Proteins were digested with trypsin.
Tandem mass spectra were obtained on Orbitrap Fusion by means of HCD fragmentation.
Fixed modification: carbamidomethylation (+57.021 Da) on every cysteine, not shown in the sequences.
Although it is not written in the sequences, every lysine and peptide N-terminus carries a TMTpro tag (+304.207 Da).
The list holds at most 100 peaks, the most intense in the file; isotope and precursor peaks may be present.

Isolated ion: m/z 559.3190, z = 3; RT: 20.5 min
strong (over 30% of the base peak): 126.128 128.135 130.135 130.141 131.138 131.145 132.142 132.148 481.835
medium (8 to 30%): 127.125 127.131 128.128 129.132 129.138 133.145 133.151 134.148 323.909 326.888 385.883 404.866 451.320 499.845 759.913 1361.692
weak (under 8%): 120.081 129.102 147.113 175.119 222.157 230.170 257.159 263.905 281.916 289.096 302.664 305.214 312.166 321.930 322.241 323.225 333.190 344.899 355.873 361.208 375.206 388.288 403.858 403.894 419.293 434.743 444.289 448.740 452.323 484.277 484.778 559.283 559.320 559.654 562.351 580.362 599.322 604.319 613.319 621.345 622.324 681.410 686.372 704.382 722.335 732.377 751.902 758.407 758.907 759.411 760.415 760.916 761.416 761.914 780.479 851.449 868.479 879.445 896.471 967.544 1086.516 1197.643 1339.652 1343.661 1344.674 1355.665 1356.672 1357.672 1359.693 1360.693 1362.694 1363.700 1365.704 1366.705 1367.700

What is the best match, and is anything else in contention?
RCQFVTEK, probability 99%

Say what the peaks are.
120.08: imm. F, 126.13: reporter, 127.13: reporter, 127.13: reporter, 128.13: reporter, 128.14: reporter, 129.13: reporter, 129.14: reporter, 130.14: reporter, 130.14: reporter, 131.14: reporter, 131.15: reporter, 132.14: reporter, 132.15: reporter, 133.15: reporter, 133.15: reporter, 134.15: reporter, 302.66: b2-NH3++, 305.21: intact tag, 375.21: b3++, 448.74: b4++, 451.32: y1, 452.32: y1 13C, 559.32: precursor+++, 559.65: precursor+++ 13C, 562.35: y2-H2O, 580.36: y2, 599.32: y7-H2O++, 604.32: b2-NH3, 613.32: b7++, 621.35: b2, 681.41: y3, 732.38: b3-NH3, 780.48: y4, 868.48: a4, 879.45: b4-NH3, 896.47: b4

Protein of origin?
Fructose-bisphosphate aldolase C (Aldoc, P09117), residues 201 to 208.